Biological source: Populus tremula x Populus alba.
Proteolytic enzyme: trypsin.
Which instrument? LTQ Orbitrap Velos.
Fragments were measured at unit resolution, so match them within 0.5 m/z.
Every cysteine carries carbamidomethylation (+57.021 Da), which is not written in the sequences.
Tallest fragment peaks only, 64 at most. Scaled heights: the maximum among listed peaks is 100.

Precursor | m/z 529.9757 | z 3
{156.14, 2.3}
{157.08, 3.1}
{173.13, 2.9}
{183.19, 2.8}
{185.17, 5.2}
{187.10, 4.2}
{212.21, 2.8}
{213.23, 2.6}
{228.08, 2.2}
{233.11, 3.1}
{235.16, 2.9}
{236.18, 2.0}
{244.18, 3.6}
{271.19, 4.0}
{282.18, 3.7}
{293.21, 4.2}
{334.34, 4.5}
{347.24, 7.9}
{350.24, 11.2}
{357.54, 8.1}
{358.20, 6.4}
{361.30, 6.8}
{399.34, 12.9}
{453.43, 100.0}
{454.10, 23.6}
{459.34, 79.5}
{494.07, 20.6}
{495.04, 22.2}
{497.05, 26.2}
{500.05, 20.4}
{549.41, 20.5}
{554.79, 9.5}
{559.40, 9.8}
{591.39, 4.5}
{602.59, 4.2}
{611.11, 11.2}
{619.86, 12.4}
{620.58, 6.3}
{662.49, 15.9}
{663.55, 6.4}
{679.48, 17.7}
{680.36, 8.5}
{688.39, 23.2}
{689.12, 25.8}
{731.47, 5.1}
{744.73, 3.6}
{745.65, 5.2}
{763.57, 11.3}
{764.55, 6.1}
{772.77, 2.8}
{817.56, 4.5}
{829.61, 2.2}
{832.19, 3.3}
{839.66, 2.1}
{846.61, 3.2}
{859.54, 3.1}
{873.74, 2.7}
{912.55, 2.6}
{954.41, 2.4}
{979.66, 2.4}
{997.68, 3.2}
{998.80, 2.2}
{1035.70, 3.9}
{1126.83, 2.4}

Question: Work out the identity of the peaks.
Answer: y4+ (549.41); y5+ (662.49); y6+ (763.57); y8+ (997.68); y10++ (619.86); y11+++ (459.34); y12+++ (497.05); b3+ (350.24); b5+ (591.39); y2-H2O+ (271.19); y8-H2O+ (979.66); y10-H2O++ (611.11); y11-H2O++ (679.48); y11-H2O+++ (453.43); a2+ (185.17); y11++ or b6+ (688.39); y5+ isotope (663.55); y6+ isotope (764.55); y8+ isotope (998.80)

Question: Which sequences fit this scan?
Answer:
* VLHIQPHTLFINR, 0.99